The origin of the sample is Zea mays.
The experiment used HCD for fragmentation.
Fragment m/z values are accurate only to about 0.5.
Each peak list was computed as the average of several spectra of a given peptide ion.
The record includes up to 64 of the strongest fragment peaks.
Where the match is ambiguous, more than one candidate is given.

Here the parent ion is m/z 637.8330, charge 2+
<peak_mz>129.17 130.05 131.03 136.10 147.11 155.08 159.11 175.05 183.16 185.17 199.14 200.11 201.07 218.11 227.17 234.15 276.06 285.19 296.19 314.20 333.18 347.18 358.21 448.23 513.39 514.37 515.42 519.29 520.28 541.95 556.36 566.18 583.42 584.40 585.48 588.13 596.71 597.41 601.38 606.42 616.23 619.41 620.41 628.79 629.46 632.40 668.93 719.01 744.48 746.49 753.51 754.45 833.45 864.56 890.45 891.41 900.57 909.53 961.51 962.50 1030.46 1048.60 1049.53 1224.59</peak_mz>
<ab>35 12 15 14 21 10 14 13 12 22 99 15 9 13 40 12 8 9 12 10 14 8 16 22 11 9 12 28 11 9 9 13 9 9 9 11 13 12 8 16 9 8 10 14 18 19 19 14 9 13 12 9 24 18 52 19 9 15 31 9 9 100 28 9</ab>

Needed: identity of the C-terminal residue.
Lysine (K)

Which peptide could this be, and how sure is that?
{"LLSAGSNLADDAK": "99%"}

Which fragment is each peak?
129.17 [y1-18]; 147.11 [y1]; 199.14 [a2]; 218.11 [y2]; 227.17 [b2]; 296.19 [b3-18]; 314.20 [b3]; 333.18 [y3]; 448.23 [y4]; 519.29 [y5]; 520.28 [y5+i]; 628.79 [p-18(2+)]; 632.40 [y6]; 746.49 [y7]; 833.45 [y8]; 890.45 [y9]; 891.41 [y9+i]; 961.51 [y10]; 962.50 [y10+i]; 1048.60 [y11]; 1049.53 [y11+i]

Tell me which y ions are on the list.
y1, y2, y3, y4, y5, y6, y7, y8, y9, y10 and y11.